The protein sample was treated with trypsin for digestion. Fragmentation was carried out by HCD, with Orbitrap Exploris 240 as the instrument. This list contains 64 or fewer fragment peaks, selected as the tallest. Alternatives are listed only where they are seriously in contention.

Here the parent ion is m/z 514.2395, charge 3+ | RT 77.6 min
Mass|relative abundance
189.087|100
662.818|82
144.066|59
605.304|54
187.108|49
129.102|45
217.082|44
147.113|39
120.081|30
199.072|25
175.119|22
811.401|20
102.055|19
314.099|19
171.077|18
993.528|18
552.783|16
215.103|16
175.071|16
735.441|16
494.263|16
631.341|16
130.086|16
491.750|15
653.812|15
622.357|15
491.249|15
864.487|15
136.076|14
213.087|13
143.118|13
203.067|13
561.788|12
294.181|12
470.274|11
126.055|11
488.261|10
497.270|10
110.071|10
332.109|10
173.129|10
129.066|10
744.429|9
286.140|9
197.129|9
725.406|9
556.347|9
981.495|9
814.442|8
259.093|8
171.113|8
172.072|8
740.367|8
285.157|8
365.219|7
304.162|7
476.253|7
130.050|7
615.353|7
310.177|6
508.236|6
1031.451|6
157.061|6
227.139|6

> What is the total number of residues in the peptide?
It contains 13 residues.

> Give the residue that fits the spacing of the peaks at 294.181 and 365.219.
The residue matching the gap of 71.038 is alanine (A), residue mass 71.037.

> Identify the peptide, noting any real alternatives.
DTDSEEELKEAFK (confidence 99%)

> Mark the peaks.
147.11 y1, 294.18 y2, 365.22 y3, 494.26 y4, 622.36 y5, 735.44 y6, 864.49 y7, 993.53 y8, 497.27 y8 2+, 561.79 y9 2+, 605.30 y10 2+, 662.82 y11 2+, 217.08 b2, 332.11 b3, 129.10 y1-H2O, 130.09 y1-NH3, 476.25 y4-H2O, 488.26 y8-H2O 2+, 552.78 y9-H2O 2+, 653.81 y11-H2O 2+, 199.07 b2-H2O, 314.10 b3-H2O, 189.09 a2, 508.24 p-H2O 3+, 175.07 int DS-CO, 203.07 int DS, 259.09 int EE, 102.06 imm(E), 120.08 imm(F)

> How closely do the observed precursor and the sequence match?
The computed m/z is 514.2386; the error is therefore +1.7 ppm.

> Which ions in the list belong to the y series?
y1, y2, y3, y4, y5, y6, y7, y8, y9, y10 and y11.